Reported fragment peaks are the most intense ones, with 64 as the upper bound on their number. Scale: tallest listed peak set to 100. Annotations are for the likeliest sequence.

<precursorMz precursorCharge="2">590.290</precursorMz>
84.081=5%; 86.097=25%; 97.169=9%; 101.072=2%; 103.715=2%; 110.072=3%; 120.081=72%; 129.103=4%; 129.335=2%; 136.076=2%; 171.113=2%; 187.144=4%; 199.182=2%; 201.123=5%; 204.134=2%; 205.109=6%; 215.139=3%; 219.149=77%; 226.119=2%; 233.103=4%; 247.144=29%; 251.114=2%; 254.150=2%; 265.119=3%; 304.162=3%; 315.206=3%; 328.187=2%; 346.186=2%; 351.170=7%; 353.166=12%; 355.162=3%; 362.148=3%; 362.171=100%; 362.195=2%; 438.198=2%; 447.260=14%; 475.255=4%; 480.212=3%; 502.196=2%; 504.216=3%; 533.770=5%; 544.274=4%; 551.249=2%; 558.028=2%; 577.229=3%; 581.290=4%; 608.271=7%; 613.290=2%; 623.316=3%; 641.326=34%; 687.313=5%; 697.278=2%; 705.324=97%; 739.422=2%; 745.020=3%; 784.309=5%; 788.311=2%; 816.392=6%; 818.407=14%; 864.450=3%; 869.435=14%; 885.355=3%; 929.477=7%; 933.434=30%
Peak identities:
204.134: y2
351.170: y3
480.212: y4
551.249: y5
608.271: y6
705.324: y7
353.166: y7++
818.407: y8
933.434: y9
247.144: b2
362.171: b3
475.255: b4
129.103: y1-H2O
544.274: y6-CH4SO
641.326: y7-CH4SO
687.313: y7-H2O
869.435: y9-CH4SO
219.149: a2
447.260: a4
581.290: precursor-H2O++
226.119: internal-PGA
328.187: internal-VDL
355.162: internal-PGAE
502.196: internal-PGAEM(+15.99)
84.081: immonium K-NH3
86.097: immonium L/I
120.081: immonium F
Best candidate: FVDLPGAEM(+15.99)GK
Match probability: 0.99
Alternative assignments: none in contention
Mods: oxidation on M9
Formula: C52H82N12O17S
Theoretical neutral mass: 1178.5642 Da
Matched intensity: 83%
Protein: Bifunctional glutamate/proline--tRNA ligase (GluProRS, P28668)
Location: 193-203
Measured neutral mass: 1178.565 Da
Stretches of unproven order: F1-V2, G10-K11

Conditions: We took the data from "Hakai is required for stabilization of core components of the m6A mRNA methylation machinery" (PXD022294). The sample was obtained from Drosophila melanogaster. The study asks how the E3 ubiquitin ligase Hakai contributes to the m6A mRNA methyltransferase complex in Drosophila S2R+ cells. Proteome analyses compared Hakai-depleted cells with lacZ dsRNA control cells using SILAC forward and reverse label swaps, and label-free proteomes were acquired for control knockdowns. Sample details: strain: S2R+; material: cells; genotype: control knockdown (lacZ dsRNA). Proteins were digested with trypsin. How were the spectra acquired? On Q Exactive Plus, using HCD.